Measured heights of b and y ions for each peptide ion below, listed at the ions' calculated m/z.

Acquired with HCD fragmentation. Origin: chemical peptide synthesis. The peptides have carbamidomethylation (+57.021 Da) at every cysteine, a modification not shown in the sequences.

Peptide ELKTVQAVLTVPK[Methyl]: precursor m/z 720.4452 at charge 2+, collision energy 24
243.134 4 b2
258.181 50 y2
357.250 9 y3
371.229 20 b3
458.297 5 y4
472.277 16 b4
571.345 23 b5
599.382 100 y11 2+
655.924 60 y12 2+
670.450 10 y6
699.404 10 b6
741.487 31 y7
869.545 64 y8
968.614 34 y9
1069.662 73 y10
1083.641 10 b10
1182.709 14 b11

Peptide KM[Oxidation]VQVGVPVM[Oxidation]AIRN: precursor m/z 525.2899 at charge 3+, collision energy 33
133.061 28 y1
252.136 6 b4 2+
276.138 2 b2
289.162 6 y2
301.670 6 b5 2+
310.663 3 y5 2+
330.181 13 b6 2+
360.197 5 y6 2+
375.206 6 b3
379.715 3 b7 2+
402.246 6 y3
408.723 100 y7 2+
428.241 3 b8 2+
458.258 2 y8 2+
473.283 19 y4
503.265 18 b4
602.333 7 b5
620.318 39 y5
659.354 38 b6
719.387 13 y6
723.384 1 y13 2+
758.423 28 b7
816.440 33 y7
855.476 3 b8

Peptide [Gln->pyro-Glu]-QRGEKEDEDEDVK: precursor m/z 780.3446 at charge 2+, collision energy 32
147.113 41 y1
246.181 84 y2
268.140 10 b2
325.162 2 b3
361.208 12 y3
413.688 4 b7 2+
454.204 12 b4
478.209 5 b8 2+
490.251 19 y4
535.723 15 b9 2+
582.299 8 b5
600.244 9 b10 2+
605.278 6 y5
657.758 100 b11 2+
707.292 14 b12 2+
711.342 9 b6
734.320 12 y6
826.369 28 b7
849.347 5 y7
955.412 8 b8
978.390 3 y8
1070.438 28 b9
1106.485 2 y9
1199.481 9 b10
1292.549 3 y11
1314.508 76 b11
1413.576 11 b12

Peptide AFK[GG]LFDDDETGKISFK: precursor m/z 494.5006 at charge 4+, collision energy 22
147.113 1 y1
219.113 9 b2
231.129 4 b3 2+
287.671 3 b4 2+
361.205 5 b5 2+
381.213 1 y3
390.734 3 y7 2+
418.719 3 b6 2+
418.866 3 y11 3+
455.256 2 y8 2+
461.251 15 b3
467.889 14 y12 3+
494.297 24 y4
505.584 4 y13 3+
512.769 8 y9 2+
570.283 22 y10 2+
574.335 16 b4
586.297 43 y14 3+
627.796 100 y11 2+
635.319 10 y15 3+
679.414 2 y6
701.330 38 y12 2+
721.403 2 b5
757.872 7 y13 2+
780.461 2 y7

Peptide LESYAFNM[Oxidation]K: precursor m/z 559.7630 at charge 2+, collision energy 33
147.113 25 y1
243.134 100 b2
294.148 31 y2
330.166 13 b3
408.191 44 y3
555.260 48 y4
626.297 54 y5
789.360 20 y6
876.392 61 y7
1005.435 17 y8

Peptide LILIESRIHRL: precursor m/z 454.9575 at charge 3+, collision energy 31
227.175 12 b2
340.259 2 b3
391.243 6 y6 2+
425.262 2 y3
455.764 13 y7 2+
512.307 60 y8 2+
538.346 2 y4
568.849 100 y9 2+
625.391 21 y10 2+

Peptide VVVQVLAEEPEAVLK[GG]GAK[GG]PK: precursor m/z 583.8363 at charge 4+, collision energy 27
199.144 10 b2
244.166 16 y2
298.213 3 b3
426.271 18 b4
428.754 10 y6 2+
455.933 25 y11 3+
485.296 5 y7 2+
486.303 6 y3
525.340 27 b5
534.830 2 y8 2+
557.341 3 y4
565.641 1 y14 3+
570.348 5 y9 2+
614.362 25 y5
634.870 3 y10 2+
638.424 11 b6
683.396 100 y11 2+
709.461 8 b7
747.917 11 y12 2+
812.439 16 y13 2+
838.503 9 b8
847.957 35 y14 2+
856.500 8 y6
904.499 9 y15 2+
954.033 7 y16 2+
967.546 3 b9
969.584 9 y7
1068.652 3 y8
1139.690 2 y9
1365.785 2 y11

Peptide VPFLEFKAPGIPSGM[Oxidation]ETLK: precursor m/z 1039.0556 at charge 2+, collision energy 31
147.113 7 y1
197.128 18 b2
260.197 7 y2
344.197 27 b3
361.245 11 y3
457.281 20 b4
490.287 9 y4
586.324 51 b5
694.344 7 y6
733.392 29 b6
861.487 44 b7
867.461 2 y16 2+
878.429 84 y8
932.524 78 b8
989.521 11 y18 2+
1048.534 9 y10
1145.587 100 y11
1199.682 33 b11
1216.624 44 y12
1344.719 16 y13
1491.788 9 y14

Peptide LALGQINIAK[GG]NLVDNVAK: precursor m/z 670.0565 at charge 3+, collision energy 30
147.113 12 y1
185.128 100 b2
218.150 24 y2
298.213 11 b3
317.218 7 y3
355.234 4 b4
431.261 21 y4
483.293 15 b5
546.288 44 y5
557.814 19 y9 2+
593.333 16 y10 2+
596.377 9 b6
625.864 2 b11 2+
645.357 71 y6
649.875 11 y11 2+
682.406 4 b12 2+
706.896 20 y12 2+
710.420 17 b7
758.441 27 y7
763.438 25 y13 2+
823.504 7 b8
827.468 9 y14 2+
855.979 60 y15 2+
872.484 55 y8
894.541 4 b9
912.521 44 y16 2+
948.039 19 y17 2+
1114.621 19 y9
1136.679 1 b10
1185.659 32 y10
1298.743 7 y11
1412.786 13 y12
1525.870 2 y13

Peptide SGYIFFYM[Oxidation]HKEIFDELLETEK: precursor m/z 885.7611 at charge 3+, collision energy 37
145.061 6 b2
147.113 22 y1
276.155 11 y2
308.124 100 b3
377.203 40 y3
421.208 9 b4
506.246 27 y4
619.330 21 y5
732.414 7 y6
815.920 7 y13 2+
861.456 12 y7
889.438 3 y14 2+
970.969 3 y15 2+
976.483 9 y8
1123.552 12 y9
1236.636 7 y10
1365.678 11 y11
1493.773 5 y12
1630.832 5 y13